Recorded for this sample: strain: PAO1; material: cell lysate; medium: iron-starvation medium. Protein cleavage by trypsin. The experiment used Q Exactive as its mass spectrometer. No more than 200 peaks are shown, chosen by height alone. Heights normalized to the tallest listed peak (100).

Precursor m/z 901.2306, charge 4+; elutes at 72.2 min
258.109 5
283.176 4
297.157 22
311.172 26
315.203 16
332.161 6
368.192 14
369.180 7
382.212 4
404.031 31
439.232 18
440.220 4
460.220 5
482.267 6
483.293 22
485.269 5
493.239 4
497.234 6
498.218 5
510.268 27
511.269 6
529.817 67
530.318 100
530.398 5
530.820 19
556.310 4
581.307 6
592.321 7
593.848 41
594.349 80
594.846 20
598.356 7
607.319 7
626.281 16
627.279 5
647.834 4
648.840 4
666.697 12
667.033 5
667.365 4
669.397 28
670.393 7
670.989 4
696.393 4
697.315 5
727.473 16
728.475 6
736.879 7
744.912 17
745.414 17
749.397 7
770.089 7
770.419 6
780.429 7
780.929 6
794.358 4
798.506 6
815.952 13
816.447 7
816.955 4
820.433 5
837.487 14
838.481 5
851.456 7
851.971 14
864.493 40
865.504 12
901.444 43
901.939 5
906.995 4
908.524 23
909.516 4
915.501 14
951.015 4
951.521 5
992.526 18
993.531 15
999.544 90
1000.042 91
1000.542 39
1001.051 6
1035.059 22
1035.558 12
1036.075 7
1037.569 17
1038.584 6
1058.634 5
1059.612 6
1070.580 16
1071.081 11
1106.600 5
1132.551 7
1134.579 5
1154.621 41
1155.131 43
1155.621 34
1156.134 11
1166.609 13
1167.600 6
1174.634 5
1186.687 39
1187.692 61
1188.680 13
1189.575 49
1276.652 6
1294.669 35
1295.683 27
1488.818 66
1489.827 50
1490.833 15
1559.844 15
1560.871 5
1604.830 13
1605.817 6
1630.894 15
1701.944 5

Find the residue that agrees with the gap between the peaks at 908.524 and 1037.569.
That is a gap of 129.045, so it matches glutamate (E) (residue mass 129.043).

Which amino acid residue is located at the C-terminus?
Lysine, i.e. K.

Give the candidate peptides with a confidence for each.
1. LKVEGAAPAAEEQPAAAPAQAAAPAAEQKPAAAAPAPAK | 99%

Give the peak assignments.
1000.04 -> y22++ 13C, 999.54 -> y22++, 1488.82 -> y16, 1489.83 -> y16 13C, 1155.13 -> y26++ 13C, 1154.62 -> y26++, 864.49 -> y10, 1000.54 -> y22++ 13C2, 1294.67 -> b13, 669.40 -> b7, 510.27 -> int PAQAAA, 1295.68 -> b13 13C, 311.17 -> int AAPA, 908.52 -> b10, 297.16 -> int QPA, 483.29 -> y5, 1035.06 -> y23++, 439.23 -> int PAQAA, 744.91 -> y16++, 1037.57 -> b11, 745.41 -> y16++ 13C, 626.28 -> int PAAEEQ, 315.20 -> y3, 1070.58 -> y24++, 1490.83 -> y16 13C2, 1630.89 -> y18, 1559.84 -> y17, 915.50 -> y20++, 368.19 -> int QPAA, 837.49 -> b9, 815.95 -> y18++, 1604.83 -> b17, 1166.61 -> b12, 666.70 -> y22+++, 865.50 -> y10 13C, 1035.56 -> y23++ 13C, 1071.08 -> y24++ 13C, 369.18 -> int PAAE, 770.09 -> y26+++, 816.45 -> y18++ 13C, 780.43 -> y17++, 598.36 -> b6, 851.46 -> b18++, 1001.05 -> y22++ 13C3, 770.42 -> y26+++ 13C, 780.93 -> y17++ 13C, 511.27 -> int PAQAAA 13C, 1276.65 -> b13-H2O, 497.23 -> int PAAEQ, 498.22 -> int PAAEE, 1701.94 -> y19, 667.03 -> y22+++ 13C, 951.52 -> y21++ 13C, 258.11 -> int EQ, 627.28 -> int PAAEEQ 13C, 951.02 -> y21++, 382.21 -> int PAAAA, 647.83 -> b13++, 667.37 -> y22+++ 13C2, 907.00 -> y20-NH3++, 816.96 -> y18++ 13C2, 696.39 -> y8

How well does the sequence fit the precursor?
From the calculated m/z, 901.2298, an error of +0.9 ppm follows.

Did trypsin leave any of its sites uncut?
1: after K2.

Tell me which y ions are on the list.
y3, y5, y8, y10, y16, y17, y18, y19, y20, y21, y22, y23, y24 and y26.

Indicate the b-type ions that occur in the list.
b6, b7, b9, b10, b11, b12, b13, b17 and b18.